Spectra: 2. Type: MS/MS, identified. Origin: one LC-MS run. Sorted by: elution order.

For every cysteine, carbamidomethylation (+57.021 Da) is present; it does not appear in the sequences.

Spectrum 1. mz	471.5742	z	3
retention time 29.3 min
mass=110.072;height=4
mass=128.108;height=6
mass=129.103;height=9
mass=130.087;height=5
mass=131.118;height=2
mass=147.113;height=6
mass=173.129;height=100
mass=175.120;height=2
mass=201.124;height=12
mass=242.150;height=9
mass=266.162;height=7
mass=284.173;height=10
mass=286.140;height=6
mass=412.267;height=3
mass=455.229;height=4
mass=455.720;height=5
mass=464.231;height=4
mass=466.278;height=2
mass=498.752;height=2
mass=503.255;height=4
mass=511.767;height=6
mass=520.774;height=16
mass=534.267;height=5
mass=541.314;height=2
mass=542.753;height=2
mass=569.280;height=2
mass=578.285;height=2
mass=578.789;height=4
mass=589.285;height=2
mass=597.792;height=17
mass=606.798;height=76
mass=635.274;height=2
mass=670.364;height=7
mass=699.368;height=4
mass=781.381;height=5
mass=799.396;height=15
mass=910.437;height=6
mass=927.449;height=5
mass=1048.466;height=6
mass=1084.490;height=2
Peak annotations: 110.072 Imm-H; 129.103 y1-H2O+; 130.087 y1-NH3+; 147.113 y1+; 173.129 a2+; 201.124 b2+; 242.150 int(LQ); 266.162 y2-H2O+; 284.173 y2+; 286.140 int(IGD); 412.267 y3+; 455.229 y7-H2O++; 455.720 y7-NH3++; 464.231 y7++; 511.767 y8-H2O++; 520.774 y8++; 541.314 y4+; 569.280 y9-H2O++; 578.285 y9++; 597.792 y10-H2O++; 606.798 y10++; 781.381 y6-H2O+; 799.396 y6+; 910.437 y7-NH3+; 927.449 y7+
Candidate sequences:
* SIGDLQEEEKHK [very high, 99%]
Monoisotopic mass: 1411.6943 Da
Precursor error: +4.6 ppm
Residues the ladder does not order: S1-I2

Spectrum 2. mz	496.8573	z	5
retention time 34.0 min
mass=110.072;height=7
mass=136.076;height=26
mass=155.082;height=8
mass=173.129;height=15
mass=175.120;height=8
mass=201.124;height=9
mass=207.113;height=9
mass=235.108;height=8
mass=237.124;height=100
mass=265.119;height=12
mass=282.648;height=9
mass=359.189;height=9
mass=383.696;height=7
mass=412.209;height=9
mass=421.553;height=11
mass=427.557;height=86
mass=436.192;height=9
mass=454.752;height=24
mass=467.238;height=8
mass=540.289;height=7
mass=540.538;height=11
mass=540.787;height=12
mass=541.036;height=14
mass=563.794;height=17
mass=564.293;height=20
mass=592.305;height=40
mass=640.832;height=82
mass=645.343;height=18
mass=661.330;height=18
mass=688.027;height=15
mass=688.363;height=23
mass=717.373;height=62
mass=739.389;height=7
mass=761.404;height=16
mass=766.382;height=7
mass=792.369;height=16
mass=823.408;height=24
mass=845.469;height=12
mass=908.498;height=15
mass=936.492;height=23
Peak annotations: 110.072 Imm-H; 136.076 Imm-Y; 155.082 int(GP); 175.120 y1+; 237.124 a2+; 265.119 b2+; 359.189 y6++; 427.557 y12+++; 436.192 int(PGSGH); 563.794 y10++; 564.293 int(PGSGHK); 592.305 y11++; 640.832 y12++; 645.343 y18+++; 688.027 y19+++; 688.363 y13-H2O++; 717.373 y6+; 739.389 y21+++; 845.469 y7+
Candidate sequences:
* TYGPQTRPEGIPGSGHKPNSMLR [high, 90%]
Monoisotopic mass: 2479.2390 Da
Precursor error: +4.5 ppm
Residues the ladder does not order: T1-Y2, G3-P4, T6-I11, S14-H16, P18-L22

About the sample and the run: Origin (species): Homo sapiens. Spectra were acquired by HCD fragmentation.